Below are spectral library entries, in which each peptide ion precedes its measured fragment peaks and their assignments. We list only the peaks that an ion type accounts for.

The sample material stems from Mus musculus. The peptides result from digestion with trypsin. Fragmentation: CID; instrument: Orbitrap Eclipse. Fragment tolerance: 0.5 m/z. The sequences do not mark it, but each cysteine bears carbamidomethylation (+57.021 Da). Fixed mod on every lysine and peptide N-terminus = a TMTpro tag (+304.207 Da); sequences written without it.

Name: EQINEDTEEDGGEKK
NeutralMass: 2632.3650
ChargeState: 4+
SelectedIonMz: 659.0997
mass: [442.50, 451.50, 459.95, 507.13, 534.54, 535.71, 545.33, 559.09, 562.34, 564.04, 567.91, 621.56, 632.53, 675.51, 676.44, 686.09, 697.16, 750.40, 754.42, 782.78, 789.52, 790.53, 800.99, 802.49, 811.73, 858.68, 867.11, 876.23, 918.52, 919.53, 980.01, 1033.49, 1034.48, 1134.49, 1135.36, 1263.58, 1264.54, 1392.70]
rel_int: [972, 999, 165, 382, 113, 521, 27, 220, 210, 773, 352, 894, 188, 298, 87, 834, 243, 160, 91, 140, 125, 49, 160, 129, 353, 305, 180, 386, 233, 75, 28, 142, 51, 100, 51, 88, 46, 37]
ann: ["y2(2+)", "y1", "b5(2+)", "y3(2+)", "y9(3+) or a2", "y4(2+)", "b2-NH3", "b7-H2O(2+)", "b2", "y5(2+)", "b7(2+)", "y6(2+)", "b8(2+)", "b3", "b3 M+1", "y7(2+)", "b9(2+)", "y8(2+)", "b10(2+)", "b11(2+)", "b4", "b4 M+1", "y9(2+)", "b12-H2O(2+)", "b12(2+)", "y10(2+)", "b13-H2O(2+)", "b13(2+)", "b5", "b5 M+1", "y12(2+)", "b6", "b6 M+1", "b7", "b7 M+1", "b8", "b8 M+1", "b9"]
Estimated probability: 99%

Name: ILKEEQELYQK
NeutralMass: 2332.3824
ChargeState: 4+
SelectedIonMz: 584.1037
mass: [290.35, 371.83, 428.30, 451.42, 482.56, 531.43, 532.52, 561.36, 611.66, 675.43, 725.41, 740.17, 742.50, 743.40, 796.61, 878.23]
rel_int: [52, 112, 28, 394, 49, 397, 33, 95, 91, 71, 21, 698, 187, 26, 999, 214]
ann: ["y2(2+)", "y3(2+)", "y4(2+)", "y1", "b3(2+)", "b2", "b2 M+1", "y2-H2O", "b5(2+)", "b6(2+)", "y3-NH3", "b7(2+)", "y3", "y3 M+1", "b8(2+)", "b9(2+)"]
Estimated probability: 99%

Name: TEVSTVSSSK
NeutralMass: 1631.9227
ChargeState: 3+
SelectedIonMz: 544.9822
mass: [356.68, 402.74, 451.35, 452.37, 461.34, 495.91, 504.92, 535.41, 538.41, 583.01, 591.93, 625.41, 626.34, 694.37, 712.51, 713.46, 921.52]
rel_int: [63, 118, 580, 999, 640, 316, 566, 62, 482, 642, 108, 242, 19, 44, 403, 46, 88]
ann: ["y4(2+)", "b5-H2O(2+)", "y1", "b6-H2O(2+)", "b6(2+)", "b7-H2O(2+)", "b7(2+)", "b2", "y2", "b9-H2O(2+)", "b9(2+)", "y3", "y3 M+1", "y4-H2O", "y4", "y4 M+1", "b6"]
Estimated probability: 99%